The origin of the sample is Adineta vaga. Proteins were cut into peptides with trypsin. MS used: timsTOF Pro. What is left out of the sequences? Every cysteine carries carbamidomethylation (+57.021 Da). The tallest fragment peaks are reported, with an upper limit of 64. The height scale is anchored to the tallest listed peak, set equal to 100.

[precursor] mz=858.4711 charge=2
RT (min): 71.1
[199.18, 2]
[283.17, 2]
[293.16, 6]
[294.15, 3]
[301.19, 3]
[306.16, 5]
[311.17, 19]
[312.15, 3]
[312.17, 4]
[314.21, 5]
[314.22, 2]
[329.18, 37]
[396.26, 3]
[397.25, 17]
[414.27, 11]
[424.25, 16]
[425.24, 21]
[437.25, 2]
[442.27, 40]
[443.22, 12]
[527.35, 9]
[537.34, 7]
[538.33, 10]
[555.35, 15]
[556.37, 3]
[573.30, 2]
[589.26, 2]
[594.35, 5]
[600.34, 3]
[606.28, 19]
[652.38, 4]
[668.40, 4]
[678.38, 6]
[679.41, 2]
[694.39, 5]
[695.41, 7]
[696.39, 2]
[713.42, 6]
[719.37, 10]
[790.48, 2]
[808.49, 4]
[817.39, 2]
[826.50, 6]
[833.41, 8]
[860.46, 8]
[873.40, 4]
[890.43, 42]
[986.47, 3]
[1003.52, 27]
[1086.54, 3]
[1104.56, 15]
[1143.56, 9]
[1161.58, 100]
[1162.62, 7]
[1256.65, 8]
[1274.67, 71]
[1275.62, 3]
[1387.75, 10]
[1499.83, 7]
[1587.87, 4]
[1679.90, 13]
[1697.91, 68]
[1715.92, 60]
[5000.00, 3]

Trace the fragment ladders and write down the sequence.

The precursor ion at m/z 858.4711 carries charge 2+, so its neutral mass is 1714.928 Da.

y series, C-terminal end first, starting from the mass of water plus a proton (19.018):
y2 306.16: +287.14 = a gap (could be M + R, or T + W, in either order)
y3 443.22: +137.06 = H
y4 606.28: +163.06 = Y
y5 719.37: +113.09 = L/I
y6 833.41: +114.04 = N
y7 890.43: +57.02 = G
y8 1003.52: +113.09 = L/I
y9 1104.56: +101.04 = T
y10 1161.58: +57.02 = G
y11 1274.67: +113.09 = L/I
y12 1387.75: +113.08 = L/I
y14 1587.87: +200.12 = a gap (could be L/I + S, or T + V, in either order)
Remaining mass between the last y ion and MH+: 128.06 = Q

Reading the b ions from the N-terminus, with a proton (1.007) as the start:
b? 329.18: +328.17 = a stretch of undetermined residues
b? 442.27: +113.09 = L/I
b? 555.35: +113.08 = L/I
b? 713.42: +158.07 = a gap (could be A + S, or G + T, in either order)
b? 826.50: +113.08 = L/I

Putting the steps together: Q[gap 200.12]LLGTLGNLYH[gap 287.14]. This is not a full sequence. L is written for L/I.

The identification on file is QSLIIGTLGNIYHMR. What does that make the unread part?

- SL: calculated 200.116, observed 200.12
- MR: calculated 287.142, observed 287.14
Total: 1714.919 Da calculated, 1714.928 Da from the precursor.

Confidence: 99%
What each peak is: y2+ (306.16); y3+ (443.22); y4+ (606.28); y5+ (719.37); y6+ (833.41); y7+ (890.43); y8+ (1003.52); y9+ (1104.56); y10+ (1161.58); y11+ (1274.67); y12+ (1387.75); y12++ (694.39); y14+ (1587.87); b3+ (329.18); b4+ (442.27); b5+ (555.35); b7+ (713.42); b8+ (826.50); y4-NH3+ (589.26); y7-NH3+ (873.40); y8-NH3+ (986.47); y9-H2O+ (1086.54); y10-H2O+ (1143.56); y11-H2O+ (1256.65); b3-H2O+ (311.17); b3-NH3+ (312.15); b4-H2O+ (424.25); b4-NH3+ (425.24); b5-H2O+ (537.34); b5-NH3+ (538.33); b7-H2O+ (695.41); b7-NH3+ (696.39); b8-H2O+ (808.49); a3+ (301.19); a4+ (414.27); a5+ (527.35); precursor+ (1715.92); int. SLI (314.21)